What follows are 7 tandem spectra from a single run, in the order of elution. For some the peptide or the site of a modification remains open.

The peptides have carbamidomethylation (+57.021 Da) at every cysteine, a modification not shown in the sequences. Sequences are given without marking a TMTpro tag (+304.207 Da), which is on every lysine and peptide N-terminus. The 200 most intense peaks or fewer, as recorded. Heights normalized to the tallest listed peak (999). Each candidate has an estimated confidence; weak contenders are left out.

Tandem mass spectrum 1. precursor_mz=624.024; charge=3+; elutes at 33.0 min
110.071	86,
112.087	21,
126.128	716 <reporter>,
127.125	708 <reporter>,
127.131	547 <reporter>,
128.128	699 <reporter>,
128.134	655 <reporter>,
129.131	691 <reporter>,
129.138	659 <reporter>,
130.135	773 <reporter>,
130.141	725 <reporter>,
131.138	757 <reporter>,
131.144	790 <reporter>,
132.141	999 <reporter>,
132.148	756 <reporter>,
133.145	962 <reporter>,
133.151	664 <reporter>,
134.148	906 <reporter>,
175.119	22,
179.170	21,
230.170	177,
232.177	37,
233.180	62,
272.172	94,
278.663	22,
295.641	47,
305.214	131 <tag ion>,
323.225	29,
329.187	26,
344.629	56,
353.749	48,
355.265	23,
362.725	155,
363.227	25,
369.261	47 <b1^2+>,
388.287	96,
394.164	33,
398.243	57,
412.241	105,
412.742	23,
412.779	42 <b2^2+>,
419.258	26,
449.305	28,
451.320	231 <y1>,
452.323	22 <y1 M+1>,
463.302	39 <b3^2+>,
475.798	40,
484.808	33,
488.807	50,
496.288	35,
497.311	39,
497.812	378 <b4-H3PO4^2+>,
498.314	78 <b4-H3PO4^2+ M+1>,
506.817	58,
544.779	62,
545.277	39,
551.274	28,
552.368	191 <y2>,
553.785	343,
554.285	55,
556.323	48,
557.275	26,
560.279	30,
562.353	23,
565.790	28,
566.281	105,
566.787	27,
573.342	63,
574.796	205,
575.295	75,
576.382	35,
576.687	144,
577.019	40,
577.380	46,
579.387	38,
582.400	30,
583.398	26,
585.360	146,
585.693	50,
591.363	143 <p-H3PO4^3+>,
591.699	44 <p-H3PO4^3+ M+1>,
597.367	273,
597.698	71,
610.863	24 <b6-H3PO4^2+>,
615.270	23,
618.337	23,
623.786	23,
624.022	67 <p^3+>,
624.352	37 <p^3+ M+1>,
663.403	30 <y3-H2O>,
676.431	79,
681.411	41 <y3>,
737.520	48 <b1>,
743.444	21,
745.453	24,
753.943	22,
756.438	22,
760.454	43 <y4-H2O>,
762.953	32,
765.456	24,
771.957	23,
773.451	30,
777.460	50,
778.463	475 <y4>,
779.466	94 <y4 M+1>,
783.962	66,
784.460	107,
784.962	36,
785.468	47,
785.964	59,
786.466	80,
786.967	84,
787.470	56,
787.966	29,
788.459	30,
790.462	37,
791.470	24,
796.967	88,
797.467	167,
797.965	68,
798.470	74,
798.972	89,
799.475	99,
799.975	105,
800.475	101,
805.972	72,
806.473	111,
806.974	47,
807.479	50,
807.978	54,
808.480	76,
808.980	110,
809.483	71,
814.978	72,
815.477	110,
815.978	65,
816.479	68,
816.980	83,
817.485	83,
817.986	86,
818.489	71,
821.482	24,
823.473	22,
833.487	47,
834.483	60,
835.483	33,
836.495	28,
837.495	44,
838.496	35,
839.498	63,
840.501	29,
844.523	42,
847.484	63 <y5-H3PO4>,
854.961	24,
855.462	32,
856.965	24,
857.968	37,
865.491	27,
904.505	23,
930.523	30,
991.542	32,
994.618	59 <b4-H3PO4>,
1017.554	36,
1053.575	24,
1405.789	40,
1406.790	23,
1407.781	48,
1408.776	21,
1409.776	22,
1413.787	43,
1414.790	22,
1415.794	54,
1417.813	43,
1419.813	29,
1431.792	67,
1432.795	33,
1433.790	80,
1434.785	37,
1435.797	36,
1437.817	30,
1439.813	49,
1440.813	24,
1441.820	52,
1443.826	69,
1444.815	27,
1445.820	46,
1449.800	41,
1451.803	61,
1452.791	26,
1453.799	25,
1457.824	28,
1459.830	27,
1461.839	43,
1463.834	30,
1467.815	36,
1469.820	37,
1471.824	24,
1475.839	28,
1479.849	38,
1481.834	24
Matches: {"KSTS(ph)PETK": 0.99}

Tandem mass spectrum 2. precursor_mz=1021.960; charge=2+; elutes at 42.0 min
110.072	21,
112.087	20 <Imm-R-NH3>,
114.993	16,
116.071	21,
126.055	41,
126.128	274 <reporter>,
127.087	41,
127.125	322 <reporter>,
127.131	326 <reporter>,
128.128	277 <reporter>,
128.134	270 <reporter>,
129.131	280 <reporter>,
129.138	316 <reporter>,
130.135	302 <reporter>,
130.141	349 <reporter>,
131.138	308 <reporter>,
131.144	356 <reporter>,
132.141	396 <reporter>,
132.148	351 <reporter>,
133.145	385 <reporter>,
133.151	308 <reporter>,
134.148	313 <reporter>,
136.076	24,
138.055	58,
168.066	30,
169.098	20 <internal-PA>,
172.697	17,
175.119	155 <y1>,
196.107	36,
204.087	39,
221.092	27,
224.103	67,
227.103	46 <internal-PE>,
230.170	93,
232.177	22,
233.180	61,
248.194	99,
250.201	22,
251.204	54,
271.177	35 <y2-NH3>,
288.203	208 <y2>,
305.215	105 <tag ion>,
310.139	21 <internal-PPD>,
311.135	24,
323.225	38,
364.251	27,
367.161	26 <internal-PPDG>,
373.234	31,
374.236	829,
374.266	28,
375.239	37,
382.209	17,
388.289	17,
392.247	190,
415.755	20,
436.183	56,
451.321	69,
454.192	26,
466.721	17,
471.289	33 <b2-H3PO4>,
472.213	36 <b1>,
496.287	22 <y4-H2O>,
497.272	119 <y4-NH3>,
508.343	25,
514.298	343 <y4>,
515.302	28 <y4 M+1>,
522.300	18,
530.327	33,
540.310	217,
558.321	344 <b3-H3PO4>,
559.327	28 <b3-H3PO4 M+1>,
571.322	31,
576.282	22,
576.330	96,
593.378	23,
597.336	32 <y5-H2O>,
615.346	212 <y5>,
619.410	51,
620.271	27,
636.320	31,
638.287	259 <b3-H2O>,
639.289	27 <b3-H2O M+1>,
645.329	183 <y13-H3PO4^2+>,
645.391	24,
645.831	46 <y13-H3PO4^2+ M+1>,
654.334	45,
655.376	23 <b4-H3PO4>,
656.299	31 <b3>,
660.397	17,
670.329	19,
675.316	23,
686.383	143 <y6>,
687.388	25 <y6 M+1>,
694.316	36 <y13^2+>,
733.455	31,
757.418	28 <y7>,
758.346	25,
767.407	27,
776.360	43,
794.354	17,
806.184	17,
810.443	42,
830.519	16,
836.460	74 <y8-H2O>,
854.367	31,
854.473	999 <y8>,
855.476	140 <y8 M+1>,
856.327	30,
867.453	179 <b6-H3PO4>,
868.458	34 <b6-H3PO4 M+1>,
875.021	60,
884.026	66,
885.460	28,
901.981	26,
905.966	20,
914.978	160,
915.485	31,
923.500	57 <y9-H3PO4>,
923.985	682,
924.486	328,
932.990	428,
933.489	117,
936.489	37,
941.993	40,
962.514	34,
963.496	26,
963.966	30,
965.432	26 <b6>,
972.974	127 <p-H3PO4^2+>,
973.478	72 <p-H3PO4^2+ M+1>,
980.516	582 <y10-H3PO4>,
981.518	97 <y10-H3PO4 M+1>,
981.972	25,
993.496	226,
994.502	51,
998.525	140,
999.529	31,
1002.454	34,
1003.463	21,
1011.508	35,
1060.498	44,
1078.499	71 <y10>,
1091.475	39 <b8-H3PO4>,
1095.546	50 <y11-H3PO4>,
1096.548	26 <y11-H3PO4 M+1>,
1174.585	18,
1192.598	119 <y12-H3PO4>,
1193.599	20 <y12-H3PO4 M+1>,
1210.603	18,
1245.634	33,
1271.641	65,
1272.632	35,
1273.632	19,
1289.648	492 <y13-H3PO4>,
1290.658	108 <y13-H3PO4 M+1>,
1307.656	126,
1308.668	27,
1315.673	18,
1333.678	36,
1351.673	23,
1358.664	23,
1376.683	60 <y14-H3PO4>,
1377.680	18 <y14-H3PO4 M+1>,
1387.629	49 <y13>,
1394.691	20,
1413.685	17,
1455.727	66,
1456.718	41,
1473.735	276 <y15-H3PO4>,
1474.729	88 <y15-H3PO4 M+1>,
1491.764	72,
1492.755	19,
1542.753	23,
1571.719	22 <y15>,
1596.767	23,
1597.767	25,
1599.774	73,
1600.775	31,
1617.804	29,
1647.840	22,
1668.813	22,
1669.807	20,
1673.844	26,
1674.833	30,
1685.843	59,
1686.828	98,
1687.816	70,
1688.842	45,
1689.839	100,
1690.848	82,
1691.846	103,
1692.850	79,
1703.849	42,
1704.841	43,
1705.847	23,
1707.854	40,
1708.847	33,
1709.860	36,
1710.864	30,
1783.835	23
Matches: {"S(ph)PSPPDGS(ph)PAATPEIR": 0.99}

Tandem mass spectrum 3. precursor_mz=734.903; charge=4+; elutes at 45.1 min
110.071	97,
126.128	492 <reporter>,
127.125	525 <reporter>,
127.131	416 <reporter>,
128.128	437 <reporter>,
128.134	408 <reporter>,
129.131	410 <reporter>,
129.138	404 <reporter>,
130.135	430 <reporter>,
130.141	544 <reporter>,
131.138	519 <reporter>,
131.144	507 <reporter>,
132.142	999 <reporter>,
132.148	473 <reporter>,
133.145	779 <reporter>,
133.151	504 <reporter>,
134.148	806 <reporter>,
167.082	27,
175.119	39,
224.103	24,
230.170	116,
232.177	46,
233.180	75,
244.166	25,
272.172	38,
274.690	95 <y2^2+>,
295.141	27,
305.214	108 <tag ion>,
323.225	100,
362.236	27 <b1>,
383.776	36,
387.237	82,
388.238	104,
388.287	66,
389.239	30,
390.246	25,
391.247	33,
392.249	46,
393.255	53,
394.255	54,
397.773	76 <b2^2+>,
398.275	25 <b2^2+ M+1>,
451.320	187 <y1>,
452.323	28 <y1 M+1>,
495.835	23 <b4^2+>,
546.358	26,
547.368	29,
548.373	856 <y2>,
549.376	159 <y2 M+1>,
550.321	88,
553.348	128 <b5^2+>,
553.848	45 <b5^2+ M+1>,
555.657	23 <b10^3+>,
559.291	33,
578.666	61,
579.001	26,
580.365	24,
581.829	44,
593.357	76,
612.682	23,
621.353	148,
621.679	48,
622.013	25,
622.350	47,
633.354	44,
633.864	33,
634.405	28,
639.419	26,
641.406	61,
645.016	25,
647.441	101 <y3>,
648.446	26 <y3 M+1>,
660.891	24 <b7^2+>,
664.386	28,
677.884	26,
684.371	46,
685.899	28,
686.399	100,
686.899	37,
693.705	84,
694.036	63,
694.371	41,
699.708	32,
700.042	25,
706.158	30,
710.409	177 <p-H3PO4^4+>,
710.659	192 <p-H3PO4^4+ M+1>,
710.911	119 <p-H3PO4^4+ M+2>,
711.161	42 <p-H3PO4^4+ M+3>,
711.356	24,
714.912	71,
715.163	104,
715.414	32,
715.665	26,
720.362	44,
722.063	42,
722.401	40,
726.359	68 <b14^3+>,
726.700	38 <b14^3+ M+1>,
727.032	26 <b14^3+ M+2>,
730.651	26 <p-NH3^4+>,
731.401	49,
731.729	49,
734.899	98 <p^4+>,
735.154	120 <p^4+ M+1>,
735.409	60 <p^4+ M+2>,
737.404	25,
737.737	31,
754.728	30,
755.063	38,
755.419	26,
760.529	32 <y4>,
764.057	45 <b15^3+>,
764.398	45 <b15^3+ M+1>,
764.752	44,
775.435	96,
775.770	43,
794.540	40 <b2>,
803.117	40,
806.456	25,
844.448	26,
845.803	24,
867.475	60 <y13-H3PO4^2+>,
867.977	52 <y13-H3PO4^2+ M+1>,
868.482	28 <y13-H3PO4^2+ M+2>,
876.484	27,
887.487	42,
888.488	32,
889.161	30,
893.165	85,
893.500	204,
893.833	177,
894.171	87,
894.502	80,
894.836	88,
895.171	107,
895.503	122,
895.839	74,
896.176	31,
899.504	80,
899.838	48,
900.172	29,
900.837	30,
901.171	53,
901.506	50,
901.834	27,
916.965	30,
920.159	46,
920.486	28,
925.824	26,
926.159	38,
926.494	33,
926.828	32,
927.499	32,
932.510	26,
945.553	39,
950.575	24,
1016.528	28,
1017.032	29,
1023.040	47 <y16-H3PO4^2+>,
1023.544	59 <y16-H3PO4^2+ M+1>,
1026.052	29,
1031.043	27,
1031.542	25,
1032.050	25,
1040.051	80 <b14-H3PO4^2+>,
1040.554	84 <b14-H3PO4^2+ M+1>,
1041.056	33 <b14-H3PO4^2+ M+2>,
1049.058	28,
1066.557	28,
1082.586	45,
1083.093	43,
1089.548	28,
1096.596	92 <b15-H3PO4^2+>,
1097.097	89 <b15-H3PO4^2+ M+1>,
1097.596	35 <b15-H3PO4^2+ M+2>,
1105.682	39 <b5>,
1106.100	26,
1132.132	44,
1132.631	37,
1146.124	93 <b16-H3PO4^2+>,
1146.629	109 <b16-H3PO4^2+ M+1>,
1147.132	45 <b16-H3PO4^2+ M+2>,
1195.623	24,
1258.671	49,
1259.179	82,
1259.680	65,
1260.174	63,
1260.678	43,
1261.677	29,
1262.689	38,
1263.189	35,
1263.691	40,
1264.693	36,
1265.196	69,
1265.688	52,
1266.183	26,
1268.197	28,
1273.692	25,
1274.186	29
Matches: {"GKPVDSQTSRS(ph)ESEIVPK": 0.25, "GKPVDSQTSRSES(ph)EIVPK": 0.20, "GKPVDSQTS(ph)RSESEIVPK": 0.20, "GKPVDS(ph)QTSRSESEIVPK": 0.15}

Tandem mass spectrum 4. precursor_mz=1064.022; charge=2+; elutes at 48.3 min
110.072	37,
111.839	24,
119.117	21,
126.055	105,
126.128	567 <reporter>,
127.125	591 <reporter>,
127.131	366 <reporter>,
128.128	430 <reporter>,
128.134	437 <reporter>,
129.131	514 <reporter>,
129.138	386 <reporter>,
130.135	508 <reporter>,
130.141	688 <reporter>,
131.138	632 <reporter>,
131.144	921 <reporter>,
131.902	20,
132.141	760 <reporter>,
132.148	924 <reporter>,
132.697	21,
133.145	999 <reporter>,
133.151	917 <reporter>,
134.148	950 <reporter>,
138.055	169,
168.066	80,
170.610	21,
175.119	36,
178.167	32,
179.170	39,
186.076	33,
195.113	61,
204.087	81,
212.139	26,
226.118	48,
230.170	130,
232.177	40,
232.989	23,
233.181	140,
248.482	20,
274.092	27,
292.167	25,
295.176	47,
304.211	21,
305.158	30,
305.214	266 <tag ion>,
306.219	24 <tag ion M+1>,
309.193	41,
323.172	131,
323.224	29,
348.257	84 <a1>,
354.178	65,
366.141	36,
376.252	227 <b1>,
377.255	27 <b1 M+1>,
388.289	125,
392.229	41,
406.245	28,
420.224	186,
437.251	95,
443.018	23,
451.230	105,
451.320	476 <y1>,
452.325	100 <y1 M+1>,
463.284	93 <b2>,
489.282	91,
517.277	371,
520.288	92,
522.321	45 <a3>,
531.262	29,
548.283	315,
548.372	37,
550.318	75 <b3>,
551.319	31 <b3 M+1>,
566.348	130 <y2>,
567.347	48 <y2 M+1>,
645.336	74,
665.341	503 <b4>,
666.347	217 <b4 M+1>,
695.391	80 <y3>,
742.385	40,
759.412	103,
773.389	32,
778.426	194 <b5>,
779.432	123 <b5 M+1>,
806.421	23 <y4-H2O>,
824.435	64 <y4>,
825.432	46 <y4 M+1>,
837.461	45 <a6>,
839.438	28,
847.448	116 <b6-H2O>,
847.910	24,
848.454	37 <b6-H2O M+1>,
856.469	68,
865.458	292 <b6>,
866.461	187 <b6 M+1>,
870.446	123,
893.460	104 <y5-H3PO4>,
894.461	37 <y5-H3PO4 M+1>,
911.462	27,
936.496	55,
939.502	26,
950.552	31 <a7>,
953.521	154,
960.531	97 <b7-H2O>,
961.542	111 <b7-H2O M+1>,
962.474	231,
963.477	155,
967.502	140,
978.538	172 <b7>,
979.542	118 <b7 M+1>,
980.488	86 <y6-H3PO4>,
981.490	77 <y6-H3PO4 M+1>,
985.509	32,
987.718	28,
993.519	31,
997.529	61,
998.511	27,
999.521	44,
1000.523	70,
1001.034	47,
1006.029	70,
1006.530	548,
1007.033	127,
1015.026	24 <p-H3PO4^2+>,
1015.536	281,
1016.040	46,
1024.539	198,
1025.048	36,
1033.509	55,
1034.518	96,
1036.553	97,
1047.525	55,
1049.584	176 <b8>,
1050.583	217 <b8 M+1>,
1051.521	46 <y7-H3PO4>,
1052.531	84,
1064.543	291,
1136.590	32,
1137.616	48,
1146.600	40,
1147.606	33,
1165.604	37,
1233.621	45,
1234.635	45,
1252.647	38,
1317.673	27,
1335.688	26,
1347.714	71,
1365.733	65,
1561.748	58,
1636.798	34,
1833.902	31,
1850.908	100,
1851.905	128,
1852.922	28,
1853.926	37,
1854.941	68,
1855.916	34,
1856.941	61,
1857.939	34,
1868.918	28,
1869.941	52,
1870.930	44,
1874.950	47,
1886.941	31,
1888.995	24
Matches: {"ASSDLSIASS(ph)EEDK": 0.85, "ASSDLSIAS(ph)SEEDK": 0.15}

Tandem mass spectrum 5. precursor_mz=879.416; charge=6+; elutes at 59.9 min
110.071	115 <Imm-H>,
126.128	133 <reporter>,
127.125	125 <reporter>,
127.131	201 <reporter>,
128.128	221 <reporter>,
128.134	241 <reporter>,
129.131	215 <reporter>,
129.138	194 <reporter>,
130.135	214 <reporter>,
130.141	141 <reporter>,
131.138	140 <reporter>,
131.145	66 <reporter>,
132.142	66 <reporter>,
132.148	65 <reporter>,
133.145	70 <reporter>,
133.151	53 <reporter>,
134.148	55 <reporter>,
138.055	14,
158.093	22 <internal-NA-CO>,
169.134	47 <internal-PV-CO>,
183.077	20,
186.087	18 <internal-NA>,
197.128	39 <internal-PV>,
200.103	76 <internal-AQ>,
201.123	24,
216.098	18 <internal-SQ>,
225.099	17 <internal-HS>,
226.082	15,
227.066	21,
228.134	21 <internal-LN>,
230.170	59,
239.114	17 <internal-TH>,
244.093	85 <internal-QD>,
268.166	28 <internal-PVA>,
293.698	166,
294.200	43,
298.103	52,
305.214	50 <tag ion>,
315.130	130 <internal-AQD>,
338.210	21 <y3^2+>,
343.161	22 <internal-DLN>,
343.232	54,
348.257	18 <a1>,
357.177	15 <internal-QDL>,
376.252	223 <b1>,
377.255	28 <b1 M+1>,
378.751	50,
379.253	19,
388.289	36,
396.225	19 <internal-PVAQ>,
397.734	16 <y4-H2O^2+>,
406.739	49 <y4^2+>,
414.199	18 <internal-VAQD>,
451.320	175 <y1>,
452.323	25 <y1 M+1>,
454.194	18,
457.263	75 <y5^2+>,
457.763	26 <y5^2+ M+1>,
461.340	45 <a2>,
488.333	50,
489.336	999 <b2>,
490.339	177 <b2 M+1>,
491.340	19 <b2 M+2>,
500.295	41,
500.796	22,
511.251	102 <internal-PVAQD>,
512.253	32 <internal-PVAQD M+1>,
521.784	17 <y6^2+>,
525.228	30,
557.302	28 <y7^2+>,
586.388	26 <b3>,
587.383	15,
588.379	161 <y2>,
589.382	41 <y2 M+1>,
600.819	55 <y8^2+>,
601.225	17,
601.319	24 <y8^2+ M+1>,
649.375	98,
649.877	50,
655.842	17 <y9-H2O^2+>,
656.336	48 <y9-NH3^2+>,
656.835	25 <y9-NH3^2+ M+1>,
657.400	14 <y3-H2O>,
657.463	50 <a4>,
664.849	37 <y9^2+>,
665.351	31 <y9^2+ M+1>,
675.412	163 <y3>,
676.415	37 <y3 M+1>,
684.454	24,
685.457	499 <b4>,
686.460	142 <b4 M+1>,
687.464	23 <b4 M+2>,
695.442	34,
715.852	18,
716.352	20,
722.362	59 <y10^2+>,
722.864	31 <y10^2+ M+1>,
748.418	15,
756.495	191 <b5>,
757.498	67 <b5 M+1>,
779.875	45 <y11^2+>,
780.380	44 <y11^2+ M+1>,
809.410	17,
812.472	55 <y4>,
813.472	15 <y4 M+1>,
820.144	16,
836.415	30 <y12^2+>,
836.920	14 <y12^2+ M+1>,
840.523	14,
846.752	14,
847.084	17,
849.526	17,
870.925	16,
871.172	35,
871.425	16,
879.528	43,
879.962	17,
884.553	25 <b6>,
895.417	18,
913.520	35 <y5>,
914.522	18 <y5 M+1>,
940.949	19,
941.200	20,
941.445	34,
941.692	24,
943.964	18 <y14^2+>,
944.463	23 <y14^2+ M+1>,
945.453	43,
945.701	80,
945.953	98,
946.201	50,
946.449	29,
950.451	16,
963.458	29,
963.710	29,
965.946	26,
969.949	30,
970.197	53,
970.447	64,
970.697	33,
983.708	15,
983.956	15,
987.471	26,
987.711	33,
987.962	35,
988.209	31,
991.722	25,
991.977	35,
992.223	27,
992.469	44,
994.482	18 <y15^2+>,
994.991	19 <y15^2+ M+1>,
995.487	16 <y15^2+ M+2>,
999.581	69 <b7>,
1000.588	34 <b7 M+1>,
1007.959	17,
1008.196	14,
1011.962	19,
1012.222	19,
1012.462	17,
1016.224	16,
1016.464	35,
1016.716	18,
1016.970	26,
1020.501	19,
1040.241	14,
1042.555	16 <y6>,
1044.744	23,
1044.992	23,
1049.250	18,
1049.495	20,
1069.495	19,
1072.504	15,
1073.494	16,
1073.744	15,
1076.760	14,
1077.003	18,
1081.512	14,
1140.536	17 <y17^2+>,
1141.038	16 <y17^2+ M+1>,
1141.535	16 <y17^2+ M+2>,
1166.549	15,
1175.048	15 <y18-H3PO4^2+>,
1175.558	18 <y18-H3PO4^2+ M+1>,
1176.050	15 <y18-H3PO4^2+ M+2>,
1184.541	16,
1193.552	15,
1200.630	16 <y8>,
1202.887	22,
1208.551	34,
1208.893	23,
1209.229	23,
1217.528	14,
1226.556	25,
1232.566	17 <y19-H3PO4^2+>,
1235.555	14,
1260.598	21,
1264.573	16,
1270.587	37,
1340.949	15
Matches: {"AIPVAQDLNAPS(ph)DWDSRGKDS(ph)YETSQLDDQSAETHSHK": 0.25, "AIPVAQDLNAPSDWDS(ph)RGKDS(ph)YETSQLDDQSAETHSHK": 0.25, "AIPVAQDLNAPS(ph)DWDS(ph)RGKDSYETSQLDDQSAETHSHK": 0.20}

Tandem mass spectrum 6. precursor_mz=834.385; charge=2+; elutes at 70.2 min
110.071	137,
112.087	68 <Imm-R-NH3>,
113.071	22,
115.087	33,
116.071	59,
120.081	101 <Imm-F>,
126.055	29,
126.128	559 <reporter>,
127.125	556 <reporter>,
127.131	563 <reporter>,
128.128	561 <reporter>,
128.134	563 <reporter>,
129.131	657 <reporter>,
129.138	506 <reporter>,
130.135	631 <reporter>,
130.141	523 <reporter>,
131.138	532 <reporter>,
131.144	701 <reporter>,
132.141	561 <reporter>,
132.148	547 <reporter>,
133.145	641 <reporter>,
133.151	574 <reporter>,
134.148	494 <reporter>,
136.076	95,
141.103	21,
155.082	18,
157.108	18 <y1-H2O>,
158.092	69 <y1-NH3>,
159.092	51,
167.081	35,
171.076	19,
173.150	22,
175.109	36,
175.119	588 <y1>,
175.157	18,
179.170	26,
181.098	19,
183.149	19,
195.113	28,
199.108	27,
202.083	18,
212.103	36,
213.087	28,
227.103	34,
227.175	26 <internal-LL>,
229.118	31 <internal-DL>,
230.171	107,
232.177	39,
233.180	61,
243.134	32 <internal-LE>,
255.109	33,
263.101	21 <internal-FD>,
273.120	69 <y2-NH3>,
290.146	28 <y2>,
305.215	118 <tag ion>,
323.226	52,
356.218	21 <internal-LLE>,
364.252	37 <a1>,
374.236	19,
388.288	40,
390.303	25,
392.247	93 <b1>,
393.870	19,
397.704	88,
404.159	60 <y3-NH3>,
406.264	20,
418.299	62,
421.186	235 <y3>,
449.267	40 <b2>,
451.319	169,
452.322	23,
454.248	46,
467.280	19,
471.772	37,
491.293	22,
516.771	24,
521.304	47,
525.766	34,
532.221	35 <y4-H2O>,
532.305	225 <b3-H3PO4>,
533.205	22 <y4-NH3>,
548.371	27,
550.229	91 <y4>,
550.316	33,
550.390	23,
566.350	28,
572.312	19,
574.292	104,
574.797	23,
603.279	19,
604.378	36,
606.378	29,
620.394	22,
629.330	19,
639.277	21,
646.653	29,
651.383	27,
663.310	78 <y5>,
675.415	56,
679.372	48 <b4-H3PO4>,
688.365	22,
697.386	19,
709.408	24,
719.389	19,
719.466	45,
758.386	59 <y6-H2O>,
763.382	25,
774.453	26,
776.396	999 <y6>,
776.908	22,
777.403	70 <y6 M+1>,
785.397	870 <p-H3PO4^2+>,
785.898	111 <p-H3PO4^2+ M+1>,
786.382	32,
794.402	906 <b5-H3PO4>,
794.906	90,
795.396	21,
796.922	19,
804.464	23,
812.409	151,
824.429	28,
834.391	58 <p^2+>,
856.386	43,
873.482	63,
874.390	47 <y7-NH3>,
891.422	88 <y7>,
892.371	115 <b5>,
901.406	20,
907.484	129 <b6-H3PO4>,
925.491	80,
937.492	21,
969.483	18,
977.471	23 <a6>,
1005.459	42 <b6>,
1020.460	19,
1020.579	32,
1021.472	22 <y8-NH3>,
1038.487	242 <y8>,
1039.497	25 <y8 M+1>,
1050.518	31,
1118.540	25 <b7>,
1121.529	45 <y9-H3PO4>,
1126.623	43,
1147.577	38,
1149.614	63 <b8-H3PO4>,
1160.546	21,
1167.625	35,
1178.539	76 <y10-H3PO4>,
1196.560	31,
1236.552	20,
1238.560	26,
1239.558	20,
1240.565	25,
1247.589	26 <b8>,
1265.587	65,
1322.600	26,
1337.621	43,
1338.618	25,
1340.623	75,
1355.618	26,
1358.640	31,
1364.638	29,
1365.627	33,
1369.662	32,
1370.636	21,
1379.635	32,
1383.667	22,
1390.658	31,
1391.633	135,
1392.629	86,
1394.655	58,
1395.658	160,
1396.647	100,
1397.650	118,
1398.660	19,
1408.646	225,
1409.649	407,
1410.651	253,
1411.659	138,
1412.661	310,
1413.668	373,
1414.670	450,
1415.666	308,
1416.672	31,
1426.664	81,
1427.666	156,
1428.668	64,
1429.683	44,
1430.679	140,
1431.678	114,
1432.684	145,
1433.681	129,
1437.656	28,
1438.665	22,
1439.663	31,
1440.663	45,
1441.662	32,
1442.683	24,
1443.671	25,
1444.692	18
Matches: {"SGT(ph)FDLLEMDR": 0.99}

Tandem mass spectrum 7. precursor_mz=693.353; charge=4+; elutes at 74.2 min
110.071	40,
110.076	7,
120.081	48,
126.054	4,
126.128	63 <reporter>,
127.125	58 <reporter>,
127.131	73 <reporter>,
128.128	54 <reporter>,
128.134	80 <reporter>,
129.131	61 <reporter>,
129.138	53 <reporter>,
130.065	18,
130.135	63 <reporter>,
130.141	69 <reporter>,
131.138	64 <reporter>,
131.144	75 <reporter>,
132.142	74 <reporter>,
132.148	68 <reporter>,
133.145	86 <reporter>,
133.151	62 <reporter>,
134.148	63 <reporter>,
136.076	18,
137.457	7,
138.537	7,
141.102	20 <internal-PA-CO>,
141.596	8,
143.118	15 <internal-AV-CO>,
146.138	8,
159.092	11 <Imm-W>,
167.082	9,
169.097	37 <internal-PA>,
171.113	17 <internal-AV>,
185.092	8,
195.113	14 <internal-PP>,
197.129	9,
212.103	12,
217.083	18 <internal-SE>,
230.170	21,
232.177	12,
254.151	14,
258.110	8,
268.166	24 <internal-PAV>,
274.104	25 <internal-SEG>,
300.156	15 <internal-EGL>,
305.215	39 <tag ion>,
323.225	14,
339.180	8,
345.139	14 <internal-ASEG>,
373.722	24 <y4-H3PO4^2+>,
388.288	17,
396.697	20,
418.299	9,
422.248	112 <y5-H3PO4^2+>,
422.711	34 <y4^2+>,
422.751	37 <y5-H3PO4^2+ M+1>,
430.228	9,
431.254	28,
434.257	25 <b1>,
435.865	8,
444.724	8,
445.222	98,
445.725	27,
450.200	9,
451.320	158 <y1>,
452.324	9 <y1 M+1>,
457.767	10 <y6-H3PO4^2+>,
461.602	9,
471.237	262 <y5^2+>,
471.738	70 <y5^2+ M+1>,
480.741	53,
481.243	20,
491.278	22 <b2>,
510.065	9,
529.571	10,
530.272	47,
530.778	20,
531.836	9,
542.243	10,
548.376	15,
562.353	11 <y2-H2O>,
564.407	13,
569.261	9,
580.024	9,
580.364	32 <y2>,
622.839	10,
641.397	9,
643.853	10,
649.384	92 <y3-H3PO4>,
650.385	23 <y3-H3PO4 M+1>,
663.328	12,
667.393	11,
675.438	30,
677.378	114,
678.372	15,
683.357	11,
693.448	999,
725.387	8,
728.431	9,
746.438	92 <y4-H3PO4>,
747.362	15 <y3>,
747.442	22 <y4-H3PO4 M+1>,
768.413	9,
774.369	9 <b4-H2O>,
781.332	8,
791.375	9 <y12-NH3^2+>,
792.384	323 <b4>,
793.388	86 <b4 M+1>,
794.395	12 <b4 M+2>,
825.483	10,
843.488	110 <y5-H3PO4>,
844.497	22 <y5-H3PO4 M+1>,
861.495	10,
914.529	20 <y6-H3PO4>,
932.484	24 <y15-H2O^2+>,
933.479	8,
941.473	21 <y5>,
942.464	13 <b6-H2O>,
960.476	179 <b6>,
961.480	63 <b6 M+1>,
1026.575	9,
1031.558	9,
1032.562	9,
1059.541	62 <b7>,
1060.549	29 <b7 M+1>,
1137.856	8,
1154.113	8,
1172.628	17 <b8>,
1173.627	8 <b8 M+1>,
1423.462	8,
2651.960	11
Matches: {"EGWDPAVLASEGLEAPPS(ph)EK": 0.99}

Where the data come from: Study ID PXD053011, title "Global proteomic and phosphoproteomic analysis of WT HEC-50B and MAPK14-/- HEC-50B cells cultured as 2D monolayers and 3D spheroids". Sample species: Homo sapiens. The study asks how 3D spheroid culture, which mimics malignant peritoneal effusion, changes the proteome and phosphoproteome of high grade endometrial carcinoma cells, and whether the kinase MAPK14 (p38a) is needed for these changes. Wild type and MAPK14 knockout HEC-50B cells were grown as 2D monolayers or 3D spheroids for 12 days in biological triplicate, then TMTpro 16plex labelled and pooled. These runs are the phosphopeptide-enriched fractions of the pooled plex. The peptides come from proteins digested with trypsin. Instrument: Orbitrap Exploris 480; fragmentation: HCD.